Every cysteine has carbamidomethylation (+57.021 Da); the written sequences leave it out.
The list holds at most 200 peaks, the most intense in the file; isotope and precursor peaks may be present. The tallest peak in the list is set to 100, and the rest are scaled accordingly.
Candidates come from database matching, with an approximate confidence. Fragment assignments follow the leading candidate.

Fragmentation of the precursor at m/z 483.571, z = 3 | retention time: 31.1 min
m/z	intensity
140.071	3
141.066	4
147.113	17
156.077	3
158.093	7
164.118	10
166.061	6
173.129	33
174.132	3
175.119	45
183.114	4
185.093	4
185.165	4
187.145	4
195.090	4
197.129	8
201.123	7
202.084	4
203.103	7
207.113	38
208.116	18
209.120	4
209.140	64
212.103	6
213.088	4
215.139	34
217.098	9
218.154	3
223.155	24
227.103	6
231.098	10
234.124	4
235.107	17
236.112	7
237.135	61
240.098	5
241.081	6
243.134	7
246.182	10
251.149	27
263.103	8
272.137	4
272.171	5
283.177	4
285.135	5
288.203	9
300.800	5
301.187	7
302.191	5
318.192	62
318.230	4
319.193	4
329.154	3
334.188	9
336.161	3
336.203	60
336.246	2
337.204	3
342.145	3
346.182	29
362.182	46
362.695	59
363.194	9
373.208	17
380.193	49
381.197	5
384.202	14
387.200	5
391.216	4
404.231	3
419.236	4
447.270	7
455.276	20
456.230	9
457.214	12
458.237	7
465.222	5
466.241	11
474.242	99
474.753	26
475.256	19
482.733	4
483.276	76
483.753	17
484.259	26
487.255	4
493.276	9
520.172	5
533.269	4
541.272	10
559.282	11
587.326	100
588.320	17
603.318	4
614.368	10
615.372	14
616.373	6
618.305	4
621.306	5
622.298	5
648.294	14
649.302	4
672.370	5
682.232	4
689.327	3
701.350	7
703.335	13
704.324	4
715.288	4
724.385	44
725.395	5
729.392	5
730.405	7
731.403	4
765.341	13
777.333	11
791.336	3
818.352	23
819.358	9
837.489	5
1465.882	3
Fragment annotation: 175.119 [y1], 648.294 [y5], 559.282 [b5], 777.333 [y6], 541.272 [b5-H2O], 158.093 [y1-NH3], 458.237 [b4], 387.200 [b3], 672.370 [b6], 533.269 [y4], 649.302 [y5 iso1], 404.231 [y3]
Putative IDs:
  RTEATLEDEQTR, 90%
Mods: none
Monoisotopic mass: 1447.6903 Da
Explained intensity: 7%
Bonds covered: 8 of 11
Termini: one end was not made by the enzyme

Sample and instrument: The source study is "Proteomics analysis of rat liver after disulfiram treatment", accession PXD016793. Source organism: Rattus norvegicus. Sample conditions: strain: Sprague-Dawley; material: liver; treatment: none (standard diet alone); dose: 0 mg/kg body weight; medium: standard diet; time: 12 weeks. Peptides were generated by digestion with trypsin. Fragmentation: HCD; instrument: Q Exactive.